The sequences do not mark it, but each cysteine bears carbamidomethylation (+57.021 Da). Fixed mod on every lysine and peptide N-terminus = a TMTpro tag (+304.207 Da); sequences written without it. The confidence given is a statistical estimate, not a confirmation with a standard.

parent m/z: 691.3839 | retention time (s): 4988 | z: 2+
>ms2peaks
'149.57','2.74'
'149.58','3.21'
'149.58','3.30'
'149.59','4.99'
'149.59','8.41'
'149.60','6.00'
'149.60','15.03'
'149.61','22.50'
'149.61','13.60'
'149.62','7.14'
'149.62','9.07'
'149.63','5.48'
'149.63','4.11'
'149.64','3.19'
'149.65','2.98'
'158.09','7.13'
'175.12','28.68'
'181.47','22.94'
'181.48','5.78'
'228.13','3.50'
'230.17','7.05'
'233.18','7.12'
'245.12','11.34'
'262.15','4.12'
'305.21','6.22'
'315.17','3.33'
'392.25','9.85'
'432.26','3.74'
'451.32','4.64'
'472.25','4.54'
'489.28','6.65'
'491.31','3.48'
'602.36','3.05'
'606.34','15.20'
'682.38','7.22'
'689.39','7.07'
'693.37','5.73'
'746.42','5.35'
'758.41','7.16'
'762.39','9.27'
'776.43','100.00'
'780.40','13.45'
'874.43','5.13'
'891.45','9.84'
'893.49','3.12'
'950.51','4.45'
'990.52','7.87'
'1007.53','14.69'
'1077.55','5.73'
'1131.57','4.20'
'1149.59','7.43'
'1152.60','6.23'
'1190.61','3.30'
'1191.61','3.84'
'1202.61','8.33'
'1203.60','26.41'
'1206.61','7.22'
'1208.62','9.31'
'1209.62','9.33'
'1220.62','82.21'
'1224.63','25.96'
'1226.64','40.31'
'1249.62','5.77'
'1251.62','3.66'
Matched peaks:
y1 +R 175.12
y2 +S 262.15
y4 +GL 432.26
y5 +G 489.28
y6 +L 602.36
y7 +S 689.39
y8 +S 776.43
y9 +D 891.45
y10 +V 990.52
b1 +S 392.25
b2 +V 491.31
b3 +D 606.34
b4 +S 693.37
b5 +S 780.40
b6 +L 893.49
b7 +G 950.51
b8 +G 1007.53
y1-NH3 158.09
y2-NH3 245.12
y5-NH3 472.25
y8-H2O 758.41
y9-NH3 874.43
b5-H2O 762.39
p-H2O^2 682.38
internal LGG 228.13
internal SLGG 315.17
cleaved tag 305.21
Peptide: SVDSSLGGLSR [99%]
Elemental formula: C51[13C]7H101N15[15N]2O21 | Calculated mass: 1380.7533 Da | Precursor error: -0.1 ppm | Matched intensity: 42% | Bonds covered: 10 of 10 | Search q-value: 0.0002 | Precursor neutral mass: 1380.753 Da | Residues whose order the peaks leave open: none

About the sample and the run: The study covers Homo sapiens and Mus musculus. Sample conditions: run type: fraction series; material: hippocampus; tmt channels: wild type and Crbn knockout mice (4 each); fraction: 4. Protease: trypsin. Peptides were fragmented with HCD and the spectra were recorded on Orbitrap Eclipse.